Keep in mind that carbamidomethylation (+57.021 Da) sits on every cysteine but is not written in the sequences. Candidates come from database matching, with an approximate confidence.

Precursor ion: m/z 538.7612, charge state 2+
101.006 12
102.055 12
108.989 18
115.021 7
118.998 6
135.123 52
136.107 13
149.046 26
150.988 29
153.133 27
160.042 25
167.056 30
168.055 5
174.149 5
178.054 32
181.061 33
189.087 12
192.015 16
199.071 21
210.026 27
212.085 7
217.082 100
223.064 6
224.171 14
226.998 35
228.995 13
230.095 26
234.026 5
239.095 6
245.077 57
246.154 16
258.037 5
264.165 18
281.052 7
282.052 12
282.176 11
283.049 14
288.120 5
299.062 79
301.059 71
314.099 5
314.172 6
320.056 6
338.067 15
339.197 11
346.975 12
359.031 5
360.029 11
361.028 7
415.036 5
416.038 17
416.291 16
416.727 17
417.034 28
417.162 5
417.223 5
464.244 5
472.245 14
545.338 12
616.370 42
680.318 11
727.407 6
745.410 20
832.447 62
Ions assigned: y1 = 153.133 | y2 = 282.176 | y3 = 416.291 | y4 = 545.338 | y5 = 616.370 | y6 = 745.410 | y7 = 832.447 | y7^2 = 416.727 | b2 = 245.077 | y1-H2O = 135.123 | y1-NH3 = 136.107 | y2-H2O = 264.165 | y6-H2O = 727.407 | y8-H2O^2 = 472.245 | b3-H2O = 314.099 | a2 = 217.082 | internal SEA = 288.120 | internal ESEA = 417.162 | internal EAEK[Label:13C(6)] = 464.244 | E immonium = 102.055
Proposed sequence: DESEAEK[Label:13C(6)]EK[Label:13C(6)]
Confidence in the match: 99%
Alternative assignments: none
Monoisotopic mass: 1075.5072 Da; Share of listed intensity explained: 40%; Cleavages seen: 7 of 8; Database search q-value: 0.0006; Protein match: Protein RCC2 (Rcc2, Q8BK67); Observed mass: 1075.508 Da

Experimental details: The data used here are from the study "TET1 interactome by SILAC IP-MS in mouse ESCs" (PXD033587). Sample origin: Mus musculus. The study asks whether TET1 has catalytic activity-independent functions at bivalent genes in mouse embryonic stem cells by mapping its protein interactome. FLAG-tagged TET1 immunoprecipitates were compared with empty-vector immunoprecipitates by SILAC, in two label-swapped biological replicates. The sample: material: embryonic stem cells; silac mix: Tet1 FLAG IP (light) vs empty vector IP (heavy). The sample was digested using trypsin. The fragmentation method was HCD, and the measurements were made on LTQ Orbitrap Velos.